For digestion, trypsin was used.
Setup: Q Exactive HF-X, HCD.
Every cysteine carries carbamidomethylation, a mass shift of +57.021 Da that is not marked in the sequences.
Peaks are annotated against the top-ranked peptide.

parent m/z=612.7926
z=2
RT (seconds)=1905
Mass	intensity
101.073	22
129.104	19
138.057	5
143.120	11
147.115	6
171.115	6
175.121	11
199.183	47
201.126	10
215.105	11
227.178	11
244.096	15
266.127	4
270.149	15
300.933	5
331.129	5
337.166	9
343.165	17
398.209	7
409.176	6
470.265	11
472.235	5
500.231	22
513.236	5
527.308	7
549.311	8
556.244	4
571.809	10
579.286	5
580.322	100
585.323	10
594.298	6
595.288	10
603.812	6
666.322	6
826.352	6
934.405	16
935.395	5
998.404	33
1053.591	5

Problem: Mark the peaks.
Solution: 147.115 (y1), 409.176 (y3), 579.286 (y5), 666.322 (y6), 826.352 (y7), 998.404 (y9), 556.244 (y10++), 227.178 (b2), 129.104 (y1-H2O), 934.405 (y9-CH4SO), 199.183 (a2)

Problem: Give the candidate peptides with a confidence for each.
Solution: IIGDCSAVM[Oxidation]DK
Confidence in the match: confident
Other contenders: none in contention

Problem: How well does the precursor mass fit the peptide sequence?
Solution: Calc. m/z 612.7836, error +14.7 ppm.